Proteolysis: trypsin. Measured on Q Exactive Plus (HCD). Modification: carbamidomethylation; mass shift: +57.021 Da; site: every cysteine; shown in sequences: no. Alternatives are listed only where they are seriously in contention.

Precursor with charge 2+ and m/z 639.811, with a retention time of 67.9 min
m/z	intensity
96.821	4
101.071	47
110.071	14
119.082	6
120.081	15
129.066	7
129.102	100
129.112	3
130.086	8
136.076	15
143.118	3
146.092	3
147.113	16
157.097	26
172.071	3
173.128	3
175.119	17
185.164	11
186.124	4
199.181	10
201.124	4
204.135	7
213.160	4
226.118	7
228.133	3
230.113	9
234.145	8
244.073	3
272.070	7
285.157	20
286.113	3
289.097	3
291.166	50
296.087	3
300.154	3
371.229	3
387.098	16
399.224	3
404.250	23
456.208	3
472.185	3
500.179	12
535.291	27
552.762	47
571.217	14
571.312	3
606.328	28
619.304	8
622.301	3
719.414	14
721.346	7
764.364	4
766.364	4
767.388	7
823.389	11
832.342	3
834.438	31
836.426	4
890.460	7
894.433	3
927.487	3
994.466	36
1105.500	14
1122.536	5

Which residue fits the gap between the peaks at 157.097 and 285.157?
The distance between the peaks is 128.060, which fits the residue mass of glutamine (Q), 128.059.

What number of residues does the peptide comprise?
Residues: 12.

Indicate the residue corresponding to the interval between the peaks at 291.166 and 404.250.
They sit 113.084 apart, and that matches leucine or isoleucine (L/I) (residue mass 113.084).

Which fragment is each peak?
147.113 y1 +K, 234.145 y2 +S, 291.166 y3 +G, 404.250 y4 +I, 535.291 y5 +M, 606.328 y6 +A, 719.414 y7 +L, 834.438 y8 +D, 994.466 y9 +C, 1122.536 y10 +Q, 157.097 b2 +GV, 285.157 b3 +Q, 130.086 y1-NH3, 1105.500 y10-NH3, 552.762 y10-H2O^2, 129.102 a2, 228.133 int(VQ), 289.097 int(QC), 300.154 int(DLA), 101.071 imm. Q

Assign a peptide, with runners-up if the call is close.
GVQCDLAMIGSK
How sure: confident